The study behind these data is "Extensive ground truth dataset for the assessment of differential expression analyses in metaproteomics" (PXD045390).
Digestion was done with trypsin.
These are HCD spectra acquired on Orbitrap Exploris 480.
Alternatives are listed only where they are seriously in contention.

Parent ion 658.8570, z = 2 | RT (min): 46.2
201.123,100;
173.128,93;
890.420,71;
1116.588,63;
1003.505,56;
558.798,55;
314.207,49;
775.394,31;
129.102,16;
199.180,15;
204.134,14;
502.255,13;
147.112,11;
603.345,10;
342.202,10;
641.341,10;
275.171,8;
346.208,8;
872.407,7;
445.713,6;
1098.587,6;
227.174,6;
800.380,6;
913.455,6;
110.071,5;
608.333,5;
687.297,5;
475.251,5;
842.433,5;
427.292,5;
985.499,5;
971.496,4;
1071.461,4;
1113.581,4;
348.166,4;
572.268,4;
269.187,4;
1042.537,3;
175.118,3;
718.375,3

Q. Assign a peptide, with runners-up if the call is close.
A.
  TVLLDGDKEAAGK: 0.99

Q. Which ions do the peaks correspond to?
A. 201.12 b2, 173.13 a2, 890.42 y9, 1116.59 y11, 1003.51 y10, 558.80 y11^2, 314.21 b3, 775.39 y8, 129.10 y1-H2O, 199.18 internal LL-CO, 204.13 y2, 502.26 y10^2, 147.11 y1, 603.35 y6, 342.20 internal LLD, 275.17 y3, 346.21 y4, 872.41 y9-H2O, 445.71 y9^2, 1098.59 y11-H2O, 227.17 internal LL, 608.33 y12^2, 475.25 y5, 427.29 b4, 985.50 y10-H2O, 971.50 b9, 1113.58 b11, 1042.54 b10, 718.38 y7

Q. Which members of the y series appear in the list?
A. y1, y2, y3, y4, y5, y6, y7, y8, y9, y10, y11 and y12.